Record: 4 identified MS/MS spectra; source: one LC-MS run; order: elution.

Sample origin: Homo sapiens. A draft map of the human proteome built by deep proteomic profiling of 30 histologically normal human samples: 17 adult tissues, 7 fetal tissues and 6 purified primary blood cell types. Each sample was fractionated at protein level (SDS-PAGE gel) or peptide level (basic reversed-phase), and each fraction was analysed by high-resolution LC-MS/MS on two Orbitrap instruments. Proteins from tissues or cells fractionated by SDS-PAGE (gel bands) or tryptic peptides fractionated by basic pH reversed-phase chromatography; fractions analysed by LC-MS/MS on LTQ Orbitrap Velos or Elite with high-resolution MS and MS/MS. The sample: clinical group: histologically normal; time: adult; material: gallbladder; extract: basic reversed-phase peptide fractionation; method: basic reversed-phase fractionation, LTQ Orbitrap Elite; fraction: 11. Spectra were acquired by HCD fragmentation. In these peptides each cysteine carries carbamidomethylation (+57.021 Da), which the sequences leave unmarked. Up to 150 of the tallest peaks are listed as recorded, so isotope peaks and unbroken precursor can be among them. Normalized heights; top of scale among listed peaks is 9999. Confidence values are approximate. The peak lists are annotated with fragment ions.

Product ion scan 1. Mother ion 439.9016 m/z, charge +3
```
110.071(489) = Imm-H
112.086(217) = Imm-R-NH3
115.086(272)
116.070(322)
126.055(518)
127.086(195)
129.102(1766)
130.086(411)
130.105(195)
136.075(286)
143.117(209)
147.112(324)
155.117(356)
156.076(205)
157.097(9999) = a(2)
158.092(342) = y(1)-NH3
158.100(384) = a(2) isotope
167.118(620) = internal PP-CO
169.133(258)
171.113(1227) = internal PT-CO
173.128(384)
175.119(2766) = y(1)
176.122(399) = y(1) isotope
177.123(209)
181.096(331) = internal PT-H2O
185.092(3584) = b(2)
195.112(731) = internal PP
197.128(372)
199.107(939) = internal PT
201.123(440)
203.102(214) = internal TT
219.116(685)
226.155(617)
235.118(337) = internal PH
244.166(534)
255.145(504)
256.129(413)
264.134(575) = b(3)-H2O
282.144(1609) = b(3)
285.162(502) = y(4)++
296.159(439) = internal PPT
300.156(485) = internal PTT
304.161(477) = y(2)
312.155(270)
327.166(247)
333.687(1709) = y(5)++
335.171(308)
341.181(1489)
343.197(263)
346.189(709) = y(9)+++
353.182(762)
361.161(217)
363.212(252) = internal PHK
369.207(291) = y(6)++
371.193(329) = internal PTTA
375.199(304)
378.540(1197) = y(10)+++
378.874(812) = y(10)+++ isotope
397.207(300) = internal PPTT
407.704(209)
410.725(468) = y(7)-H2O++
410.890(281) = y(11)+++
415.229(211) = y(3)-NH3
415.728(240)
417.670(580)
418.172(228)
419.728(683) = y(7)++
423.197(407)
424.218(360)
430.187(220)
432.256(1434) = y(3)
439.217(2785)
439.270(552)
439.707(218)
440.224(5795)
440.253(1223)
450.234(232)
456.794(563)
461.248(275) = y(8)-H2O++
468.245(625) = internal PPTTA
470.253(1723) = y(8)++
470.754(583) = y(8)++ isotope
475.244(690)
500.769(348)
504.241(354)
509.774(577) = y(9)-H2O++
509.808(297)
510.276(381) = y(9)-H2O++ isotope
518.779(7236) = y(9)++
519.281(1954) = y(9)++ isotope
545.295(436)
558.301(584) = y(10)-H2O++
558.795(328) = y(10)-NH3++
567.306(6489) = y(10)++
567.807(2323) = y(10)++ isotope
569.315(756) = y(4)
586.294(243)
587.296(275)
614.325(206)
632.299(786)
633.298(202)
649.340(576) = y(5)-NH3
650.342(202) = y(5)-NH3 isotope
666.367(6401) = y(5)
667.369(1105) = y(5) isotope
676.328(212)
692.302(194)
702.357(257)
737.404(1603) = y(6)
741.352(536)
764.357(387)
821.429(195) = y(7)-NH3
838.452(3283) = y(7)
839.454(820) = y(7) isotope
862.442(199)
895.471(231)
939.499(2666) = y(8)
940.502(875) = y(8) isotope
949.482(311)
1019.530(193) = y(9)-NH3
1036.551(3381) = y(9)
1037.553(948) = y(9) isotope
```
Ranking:
- SPPPTTAPHKER	99%

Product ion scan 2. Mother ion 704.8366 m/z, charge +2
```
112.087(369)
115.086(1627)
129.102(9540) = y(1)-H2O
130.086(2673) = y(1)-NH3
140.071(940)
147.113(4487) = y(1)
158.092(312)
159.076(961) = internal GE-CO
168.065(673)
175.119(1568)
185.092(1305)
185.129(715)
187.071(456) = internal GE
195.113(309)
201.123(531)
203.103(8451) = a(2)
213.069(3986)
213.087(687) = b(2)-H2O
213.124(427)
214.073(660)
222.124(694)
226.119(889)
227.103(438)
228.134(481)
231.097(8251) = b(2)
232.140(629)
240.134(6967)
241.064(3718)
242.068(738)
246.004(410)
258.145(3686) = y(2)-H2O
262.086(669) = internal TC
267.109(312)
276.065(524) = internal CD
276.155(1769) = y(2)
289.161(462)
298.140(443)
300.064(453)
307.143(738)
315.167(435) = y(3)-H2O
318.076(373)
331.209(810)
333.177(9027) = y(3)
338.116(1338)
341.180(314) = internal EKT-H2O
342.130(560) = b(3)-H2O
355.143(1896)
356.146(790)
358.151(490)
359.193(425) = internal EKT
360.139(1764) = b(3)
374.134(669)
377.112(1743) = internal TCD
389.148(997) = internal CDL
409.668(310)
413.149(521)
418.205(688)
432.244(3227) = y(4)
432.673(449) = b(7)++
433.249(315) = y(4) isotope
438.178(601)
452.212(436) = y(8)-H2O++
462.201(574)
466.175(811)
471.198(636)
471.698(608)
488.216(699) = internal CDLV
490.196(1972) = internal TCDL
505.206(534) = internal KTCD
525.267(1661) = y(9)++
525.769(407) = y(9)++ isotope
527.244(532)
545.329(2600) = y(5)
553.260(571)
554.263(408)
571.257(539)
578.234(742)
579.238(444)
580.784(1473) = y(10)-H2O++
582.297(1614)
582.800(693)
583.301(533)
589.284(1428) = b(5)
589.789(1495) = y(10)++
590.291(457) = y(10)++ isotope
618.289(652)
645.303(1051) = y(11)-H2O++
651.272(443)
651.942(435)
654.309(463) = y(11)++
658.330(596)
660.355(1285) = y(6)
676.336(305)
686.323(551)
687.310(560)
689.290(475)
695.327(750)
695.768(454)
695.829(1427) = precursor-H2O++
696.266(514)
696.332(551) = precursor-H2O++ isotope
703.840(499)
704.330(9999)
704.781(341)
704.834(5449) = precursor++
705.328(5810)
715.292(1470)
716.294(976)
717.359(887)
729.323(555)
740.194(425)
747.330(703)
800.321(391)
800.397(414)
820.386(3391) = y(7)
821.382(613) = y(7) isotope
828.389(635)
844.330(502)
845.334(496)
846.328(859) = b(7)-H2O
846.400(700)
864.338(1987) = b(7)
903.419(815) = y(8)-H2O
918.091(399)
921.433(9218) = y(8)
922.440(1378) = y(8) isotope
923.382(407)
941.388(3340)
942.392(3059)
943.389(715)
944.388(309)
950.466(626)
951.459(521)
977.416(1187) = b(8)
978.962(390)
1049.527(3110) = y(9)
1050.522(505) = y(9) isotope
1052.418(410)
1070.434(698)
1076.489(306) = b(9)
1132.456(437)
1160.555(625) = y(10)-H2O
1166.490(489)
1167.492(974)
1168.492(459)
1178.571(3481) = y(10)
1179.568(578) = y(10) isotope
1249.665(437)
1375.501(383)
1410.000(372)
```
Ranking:
- TEEKTCDLVGEK	99%

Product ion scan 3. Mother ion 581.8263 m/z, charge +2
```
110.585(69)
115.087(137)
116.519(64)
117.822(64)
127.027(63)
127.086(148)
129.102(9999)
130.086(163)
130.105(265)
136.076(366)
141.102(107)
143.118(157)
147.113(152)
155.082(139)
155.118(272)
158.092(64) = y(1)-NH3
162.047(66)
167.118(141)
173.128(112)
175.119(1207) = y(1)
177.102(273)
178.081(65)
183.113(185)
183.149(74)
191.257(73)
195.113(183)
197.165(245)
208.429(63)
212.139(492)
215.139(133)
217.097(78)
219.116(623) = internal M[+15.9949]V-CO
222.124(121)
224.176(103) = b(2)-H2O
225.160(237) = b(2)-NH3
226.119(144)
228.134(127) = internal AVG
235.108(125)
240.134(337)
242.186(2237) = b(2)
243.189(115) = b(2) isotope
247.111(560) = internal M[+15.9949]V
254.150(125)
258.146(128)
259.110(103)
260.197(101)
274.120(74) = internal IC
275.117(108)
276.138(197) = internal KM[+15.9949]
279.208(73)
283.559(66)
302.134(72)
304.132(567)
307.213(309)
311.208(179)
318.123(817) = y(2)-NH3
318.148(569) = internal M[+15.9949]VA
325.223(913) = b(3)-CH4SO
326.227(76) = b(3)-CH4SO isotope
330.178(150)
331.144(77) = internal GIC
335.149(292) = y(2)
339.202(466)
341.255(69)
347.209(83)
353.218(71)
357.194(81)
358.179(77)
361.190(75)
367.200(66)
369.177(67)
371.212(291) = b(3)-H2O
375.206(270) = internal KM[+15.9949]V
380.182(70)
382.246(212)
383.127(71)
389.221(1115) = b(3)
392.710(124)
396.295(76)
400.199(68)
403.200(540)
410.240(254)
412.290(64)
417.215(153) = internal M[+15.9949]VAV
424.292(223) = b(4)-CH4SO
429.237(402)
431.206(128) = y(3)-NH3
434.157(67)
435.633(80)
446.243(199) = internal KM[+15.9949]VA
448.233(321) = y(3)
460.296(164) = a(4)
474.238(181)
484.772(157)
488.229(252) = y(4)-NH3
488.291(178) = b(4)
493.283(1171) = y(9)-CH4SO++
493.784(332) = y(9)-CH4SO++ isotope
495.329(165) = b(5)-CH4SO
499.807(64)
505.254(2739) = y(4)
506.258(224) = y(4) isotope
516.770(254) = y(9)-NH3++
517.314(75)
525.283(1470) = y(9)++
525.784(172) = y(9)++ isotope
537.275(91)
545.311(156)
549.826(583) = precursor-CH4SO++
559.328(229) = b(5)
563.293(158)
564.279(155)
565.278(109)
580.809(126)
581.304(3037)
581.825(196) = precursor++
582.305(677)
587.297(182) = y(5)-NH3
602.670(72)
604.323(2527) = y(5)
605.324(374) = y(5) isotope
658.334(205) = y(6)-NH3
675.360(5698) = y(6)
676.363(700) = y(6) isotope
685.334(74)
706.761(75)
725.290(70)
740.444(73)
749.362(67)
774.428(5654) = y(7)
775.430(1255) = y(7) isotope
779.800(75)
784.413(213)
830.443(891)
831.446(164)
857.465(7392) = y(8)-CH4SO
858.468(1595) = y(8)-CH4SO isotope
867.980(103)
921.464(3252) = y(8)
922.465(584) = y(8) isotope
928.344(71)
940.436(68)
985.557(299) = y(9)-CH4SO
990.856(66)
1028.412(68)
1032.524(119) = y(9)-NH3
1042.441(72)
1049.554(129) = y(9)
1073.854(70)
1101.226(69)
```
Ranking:
- IKM[+15.9949]VAVGICR	99%

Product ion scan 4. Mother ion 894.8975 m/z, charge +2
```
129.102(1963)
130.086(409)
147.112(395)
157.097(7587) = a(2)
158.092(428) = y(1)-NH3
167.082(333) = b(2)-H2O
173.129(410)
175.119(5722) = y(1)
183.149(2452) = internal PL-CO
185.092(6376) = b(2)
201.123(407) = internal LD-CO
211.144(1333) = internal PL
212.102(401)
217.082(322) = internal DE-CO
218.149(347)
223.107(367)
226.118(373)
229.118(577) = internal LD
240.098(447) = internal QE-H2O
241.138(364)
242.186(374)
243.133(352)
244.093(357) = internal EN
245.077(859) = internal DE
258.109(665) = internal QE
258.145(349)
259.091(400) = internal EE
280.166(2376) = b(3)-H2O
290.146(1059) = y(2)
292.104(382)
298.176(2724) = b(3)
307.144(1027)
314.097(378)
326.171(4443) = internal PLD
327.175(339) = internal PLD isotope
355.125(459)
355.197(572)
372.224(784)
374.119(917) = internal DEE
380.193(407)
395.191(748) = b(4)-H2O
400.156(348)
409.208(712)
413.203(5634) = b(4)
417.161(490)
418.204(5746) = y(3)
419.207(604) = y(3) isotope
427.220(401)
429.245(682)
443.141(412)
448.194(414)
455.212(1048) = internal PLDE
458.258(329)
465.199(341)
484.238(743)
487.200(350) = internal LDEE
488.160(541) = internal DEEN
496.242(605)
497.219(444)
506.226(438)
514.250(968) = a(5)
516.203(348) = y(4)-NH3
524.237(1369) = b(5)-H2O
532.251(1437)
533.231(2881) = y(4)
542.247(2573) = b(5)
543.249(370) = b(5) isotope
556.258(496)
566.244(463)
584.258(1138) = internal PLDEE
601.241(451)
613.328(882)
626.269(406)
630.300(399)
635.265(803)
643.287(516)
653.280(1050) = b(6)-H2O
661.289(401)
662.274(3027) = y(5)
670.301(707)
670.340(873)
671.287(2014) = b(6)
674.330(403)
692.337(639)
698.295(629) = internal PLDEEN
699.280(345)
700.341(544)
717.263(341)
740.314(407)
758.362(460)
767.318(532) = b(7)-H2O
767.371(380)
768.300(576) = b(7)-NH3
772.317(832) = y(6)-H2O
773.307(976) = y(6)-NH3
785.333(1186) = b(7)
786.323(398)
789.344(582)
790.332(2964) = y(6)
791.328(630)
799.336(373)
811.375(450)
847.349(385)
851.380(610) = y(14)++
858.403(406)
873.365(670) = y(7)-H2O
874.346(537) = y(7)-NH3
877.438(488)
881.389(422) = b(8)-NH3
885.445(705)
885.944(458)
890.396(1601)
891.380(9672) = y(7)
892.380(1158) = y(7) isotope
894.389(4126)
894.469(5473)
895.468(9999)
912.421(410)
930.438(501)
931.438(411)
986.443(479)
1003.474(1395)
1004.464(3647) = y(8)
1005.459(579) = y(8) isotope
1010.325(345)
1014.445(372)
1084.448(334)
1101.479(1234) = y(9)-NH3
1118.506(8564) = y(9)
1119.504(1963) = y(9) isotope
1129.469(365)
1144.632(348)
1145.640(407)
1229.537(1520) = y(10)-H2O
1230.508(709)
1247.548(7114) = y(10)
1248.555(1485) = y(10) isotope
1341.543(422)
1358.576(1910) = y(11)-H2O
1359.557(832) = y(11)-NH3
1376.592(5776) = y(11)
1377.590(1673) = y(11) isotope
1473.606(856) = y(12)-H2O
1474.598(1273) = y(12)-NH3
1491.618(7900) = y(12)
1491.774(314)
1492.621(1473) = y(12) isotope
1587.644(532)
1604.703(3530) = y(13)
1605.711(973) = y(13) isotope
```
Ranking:
- SPLDEENLTQEN[+0.9840]QDR	95%
- SPLDEENLTQENQ[+0.9840]DR	5%
The site of the modification is ambiguous.